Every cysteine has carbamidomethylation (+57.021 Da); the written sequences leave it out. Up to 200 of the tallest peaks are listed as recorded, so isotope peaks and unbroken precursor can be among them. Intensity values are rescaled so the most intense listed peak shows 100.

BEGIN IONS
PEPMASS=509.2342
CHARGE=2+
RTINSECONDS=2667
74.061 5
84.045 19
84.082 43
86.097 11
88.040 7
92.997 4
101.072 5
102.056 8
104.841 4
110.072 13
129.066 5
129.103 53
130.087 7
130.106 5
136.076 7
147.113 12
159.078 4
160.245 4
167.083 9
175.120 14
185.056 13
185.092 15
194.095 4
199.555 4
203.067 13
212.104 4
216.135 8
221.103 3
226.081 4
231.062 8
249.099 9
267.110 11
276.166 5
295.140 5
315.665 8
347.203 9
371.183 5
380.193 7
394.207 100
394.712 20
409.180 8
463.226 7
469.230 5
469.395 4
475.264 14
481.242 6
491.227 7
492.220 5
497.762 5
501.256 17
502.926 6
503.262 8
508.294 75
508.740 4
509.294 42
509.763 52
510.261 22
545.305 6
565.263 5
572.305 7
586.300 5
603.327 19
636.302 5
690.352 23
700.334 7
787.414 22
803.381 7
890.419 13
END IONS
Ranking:
1. DDPSQQATR, confident, 99%
Modifications: none; Elemental formula: C39H64N14O18; Calculated monoisotopic mass: 1016.4523 Da; Precursor mass error: +1.5 ppm; Matched intensity: 32%; Backbone bonds with an ion: 7 of 8; Order taken from the database: none
Identified fragments: imm(T) (74.061), imm(Q-NH3) (84.045), a1 (88.040), imm(Q) (101.072), y1 (175.120), a2 (203.067), b2 (231.062), y2 (276.166), y3 (347.203), y7 2+ (394.207), y7 2+ 13C (394.712), y4 (475.264), y5-NH3 (586.300), y5 (603.327), y6 (690.352), y7 (787.414)

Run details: Sample from Saccharomyces cerevisiae. FLAG-tagged Xrn1 interactome affinity purified from yeast, separated by SDS-PAGE, in-gel trypsin digestion, LC-MS/MS on Q Exactive. Recorded for this sample: treatment: anti-FLAG pull-down (bait Xrn1-FLAG); extract: SDS-PAGE in-gel tryptic digest. Proteins were digested with trypsin. Fragmentation: HCD; instrument: Q Exactive.